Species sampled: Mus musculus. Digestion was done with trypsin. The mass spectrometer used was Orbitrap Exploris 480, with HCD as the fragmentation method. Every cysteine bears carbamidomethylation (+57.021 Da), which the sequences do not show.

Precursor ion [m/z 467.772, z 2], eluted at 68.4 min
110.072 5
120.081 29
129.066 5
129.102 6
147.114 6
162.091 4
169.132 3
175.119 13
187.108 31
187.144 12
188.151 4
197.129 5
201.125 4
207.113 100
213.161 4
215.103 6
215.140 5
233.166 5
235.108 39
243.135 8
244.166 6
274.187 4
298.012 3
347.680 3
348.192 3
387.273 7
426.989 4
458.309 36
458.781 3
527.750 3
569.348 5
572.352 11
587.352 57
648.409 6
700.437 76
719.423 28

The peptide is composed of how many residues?
The peptide has 8 residues.

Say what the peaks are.
m/z 120.081: Imm-F
m/z 175.119: y1
m/z 207.113: a2
m/z 213.161: internal LV
m/z 215.140: internal LE-CO
m/z 235.108: b2
m/z 243.135: internal LE
m/z 274.187: y2
m/z 348.192: b3
m/z 387.273: y3
m/z 458.309: y4
m/z 587.352: y5
m/z 700.437: y6

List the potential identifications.
  SFLEALVR (confidence 99%)

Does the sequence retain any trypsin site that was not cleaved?
No missed sites.

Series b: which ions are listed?
b2 and b3.